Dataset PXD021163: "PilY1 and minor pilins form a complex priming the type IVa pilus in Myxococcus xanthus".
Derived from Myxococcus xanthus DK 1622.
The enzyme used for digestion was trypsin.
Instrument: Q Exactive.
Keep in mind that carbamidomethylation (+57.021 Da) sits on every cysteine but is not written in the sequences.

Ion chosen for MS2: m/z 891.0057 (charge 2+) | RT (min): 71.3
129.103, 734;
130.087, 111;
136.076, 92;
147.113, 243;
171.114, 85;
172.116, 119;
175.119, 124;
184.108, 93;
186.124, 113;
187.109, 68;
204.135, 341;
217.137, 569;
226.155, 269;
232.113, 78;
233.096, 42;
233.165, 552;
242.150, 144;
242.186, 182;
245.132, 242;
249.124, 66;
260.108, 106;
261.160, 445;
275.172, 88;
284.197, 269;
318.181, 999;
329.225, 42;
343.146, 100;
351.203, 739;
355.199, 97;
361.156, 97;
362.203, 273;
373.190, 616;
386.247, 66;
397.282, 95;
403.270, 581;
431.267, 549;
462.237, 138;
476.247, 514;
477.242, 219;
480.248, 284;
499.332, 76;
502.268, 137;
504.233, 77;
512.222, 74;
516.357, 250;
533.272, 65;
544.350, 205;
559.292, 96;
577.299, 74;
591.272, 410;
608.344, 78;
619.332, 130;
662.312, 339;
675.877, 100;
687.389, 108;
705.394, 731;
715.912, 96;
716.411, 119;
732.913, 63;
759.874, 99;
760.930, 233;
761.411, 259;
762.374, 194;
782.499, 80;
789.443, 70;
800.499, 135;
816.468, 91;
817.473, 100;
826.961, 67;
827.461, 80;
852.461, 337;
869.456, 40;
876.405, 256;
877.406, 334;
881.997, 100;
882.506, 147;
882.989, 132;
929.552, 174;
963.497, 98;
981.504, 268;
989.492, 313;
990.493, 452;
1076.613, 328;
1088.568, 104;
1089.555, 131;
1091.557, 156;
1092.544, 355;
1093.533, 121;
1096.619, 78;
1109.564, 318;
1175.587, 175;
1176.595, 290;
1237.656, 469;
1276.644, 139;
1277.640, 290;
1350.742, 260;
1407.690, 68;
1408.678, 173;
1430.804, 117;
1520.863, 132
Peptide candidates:
1) FLGLLKQEFPKEFGK - 50%
2) FLGILKQEFPKEFGK - 50%
I/L variants: identical fragment masses.
Measured neutral mass: 1779.997 Da
Fragment assignments (best match):
mz,ion
147.113,y1
204.135,y2
351.203,y3
480.248,y4
608.344,y5
705.394,y6
852.461,y7
981.504,y8
1109.564,y9
1237.656,y10
619.332,y10++
1350.742,y11
675.877,y11++
1520.863,y13
760.930,y13++
817.473,y14++
261.160,b2
318.181,b3
431.267,b4
544.350,b5
800.499,b7
929.552,b8
1076.613,b9
1430.804,b12
715.912,b12++
789.443,b13++
129.103,y1-H2O
130.087,y1-NH3
186.124,y2-H2O
187.109,y2-NH3
462.237,y4-H2O
687.389,y6-H2O
963.497,y8-H2O
1091.557,y9-H2O
1092.544,y9-NH3
782.499,b7-H2O
233.165,a2
403.270,a4
516.357,a5
881.997,parent-H2O++
171.114,internal LG
226.155,internal PK
242.186,internal LK
284.197,internal LGL
355.199,internal PKE
397.282,internal LGLL
502.268,internal EFPK
533.272,internal KQEF
559.292,internal PKEFG
716.411,b12++ 13C
Probably co-isolated: MIQMTSVLDVADNSGAK (2+, m/z 890.43): b2 245.132, y3 275.172, y4 362.203, b3 373.190, y5 476.247, b4 504.233, y6 591.272, y7 662.312, y9 876.405, y10 989.492, y12 1175.587, y13 1276.644